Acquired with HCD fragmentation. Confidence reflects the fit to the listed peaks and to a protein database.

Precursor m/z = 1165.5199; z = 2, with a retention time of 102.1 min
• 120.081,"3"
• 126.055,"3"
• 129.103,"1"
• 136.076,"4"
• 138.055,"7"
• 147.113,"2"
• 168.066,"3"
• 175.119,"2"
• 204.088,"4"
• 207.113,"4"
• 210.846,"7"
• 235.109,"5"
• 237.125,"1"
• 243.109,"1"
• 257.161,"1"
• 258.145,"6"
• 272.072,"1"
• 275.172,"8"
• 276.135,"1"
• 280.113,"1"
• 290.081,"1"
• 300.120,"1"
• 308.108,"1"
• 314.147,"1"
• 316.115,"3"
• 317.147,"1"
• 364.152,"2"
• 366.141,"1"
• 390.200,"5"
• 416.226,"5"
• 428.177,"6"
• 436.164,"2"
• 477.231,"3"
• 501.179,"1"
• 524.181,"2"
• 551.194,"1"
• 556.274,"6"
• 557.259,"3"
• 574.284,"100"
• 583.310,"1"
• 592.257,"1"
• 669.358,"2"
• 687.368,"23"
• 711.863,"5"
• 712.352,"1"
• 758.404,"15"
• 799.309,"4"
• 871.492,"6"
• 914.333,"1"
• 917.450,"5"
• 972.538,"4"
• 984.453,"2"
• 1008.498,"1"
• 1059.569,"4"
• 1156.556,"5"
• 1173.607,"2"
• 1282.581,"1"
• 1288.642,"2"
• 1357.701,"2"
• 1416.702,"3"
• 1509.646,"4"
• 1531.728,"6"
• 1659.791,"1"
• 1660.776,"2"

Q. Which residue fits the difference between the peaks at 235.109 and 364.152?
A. Between the peaks lies a gap of 129.043, matching glutamate (E), for which the residue mass is 129.043.

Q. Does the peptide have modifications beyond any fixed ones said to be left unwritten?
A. Yes. The peptide carries the following: carbamidomethylation on C4.

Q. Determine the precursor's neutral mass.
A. The value is 2329.025 Da, the product of (m/z − 1.00728) and 2.

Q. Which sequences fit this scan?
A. AYEC(+57.02)FQDQDNSTLALPSDQK
How sure: high

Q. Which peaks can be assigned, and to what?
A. 147.113 y1; 275.172 y2; 390.200 y3; 477.231 y4; 574.284 y5; 687.368 y6; 758.404 y7; 871.492 y8; 972.538 y9; 1059.569 y10; 1173.607 y11; 1288.642 y12; 1416.702 y13; 1531.728 y14; 1659.791 y15; 235.109 b2; 364.152 b3; 524.181 b4; 799.309 b6; 914.333 b7; 129.103 y1-H2O; 257.161 y2-H2O; 258.145 y2-NH3; 556.274 y5-H2O; 557.259 y5-NH3; 669.358 y6-H2O; 207.113 a2; 272.072 EC(+57.02)-H2O internal; 276.135 FQ internal; 280.113 C(+57.02)F-CO internal; 290.081 EC(+57.02) internal; 300.120 PSD internal; 308.108 C(+57.02)F internal; 428.177 PSDQ internal; 436.164 C(+57.02)FQ internal; 551.194 C(+57.02)FQD internal; 120.081 imm F; 136.076 imm Y

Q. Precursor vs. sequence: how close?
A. The computed m/z is 1165.5157; the error is therefore +3.6 ppm.

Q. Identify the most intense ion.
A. Ion y5 is the peak at m/z 574.284: the last 5 residues (PSDQK), charge 1+.

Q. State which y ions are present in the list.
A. y1, y2, y3, y4, y5, y6, y7, y8, y9, y10, y11, y12, y13, y14 and y15.

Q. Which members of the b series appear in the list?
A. b2, b3, b4, b6 and b7.